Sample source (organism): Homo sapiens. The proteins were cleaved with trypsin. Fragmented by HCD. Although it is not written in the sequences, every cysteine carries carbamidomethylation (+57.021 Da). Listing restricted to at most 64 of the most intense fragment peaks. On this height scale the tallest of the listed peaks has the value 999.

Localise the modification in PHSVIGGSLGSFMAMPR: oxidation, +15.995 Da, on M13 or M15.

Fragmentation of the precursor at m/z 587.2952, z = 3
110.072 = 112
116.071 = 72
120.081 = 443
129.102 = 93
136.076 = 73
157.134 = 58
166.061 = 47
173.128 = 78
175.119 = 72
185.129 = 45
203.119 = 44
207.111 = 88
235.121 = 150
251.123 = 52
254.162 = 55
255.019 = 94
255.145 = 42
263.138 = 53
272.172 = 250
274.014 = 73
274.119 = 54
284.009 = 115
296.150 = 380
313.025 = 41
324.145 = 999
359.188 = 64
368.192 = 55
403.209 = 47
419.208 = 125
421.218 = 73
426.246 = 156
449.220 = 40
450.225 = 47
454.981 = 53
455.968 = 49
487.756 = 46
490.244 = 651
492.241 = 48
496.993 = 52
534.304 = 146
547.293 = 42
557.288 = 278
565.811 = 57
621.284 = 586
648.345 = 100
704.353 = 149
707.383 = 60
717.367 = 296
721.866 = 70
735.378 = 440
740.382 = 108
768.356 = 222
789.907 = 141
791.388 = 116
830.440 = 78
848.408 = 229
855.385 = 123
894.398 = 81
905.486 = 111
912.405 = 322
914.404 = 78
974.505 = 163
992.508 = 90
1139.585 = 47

Site = M15; peptide = PHSVIGGSLGSFMAM[Oxidation]PR. ion(s): y3 at 419.208 and y4 at 490.244 | fits: M15 | does not fit: M13.

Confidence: near certain
Ions assigned: 110.072 immonium H, 120.081 immonium F, 175.119 y1, 235.121 b2, 254.162 y2-H2O, 255.145 y2-NH3, 272.172 y2, 359.188 b8-H2O++, 368.192 b8++, 403.209 b4-H2O, 419.208 y3, 421.218 b4, 426.246 y4-CH4SO, 487.756 b11-H2O++, 490.244 y4, 534.304 b5, 557.288 y5-CH4SO, 621.284 y5, 648.345 b7, 704.353 y6-CH4SO, 707.383 a8, 717.367 b8-H2O, 735.378 b8, 768.356 y6, 791.388 y7-CH4SO, 848.408 y8-CH4SO, 855.385 y7, 894.398 y8-H2O, 905.486 b10, 912.405 y8, 974.505 b11-H2O, 992.508 b11, 1139.585 b12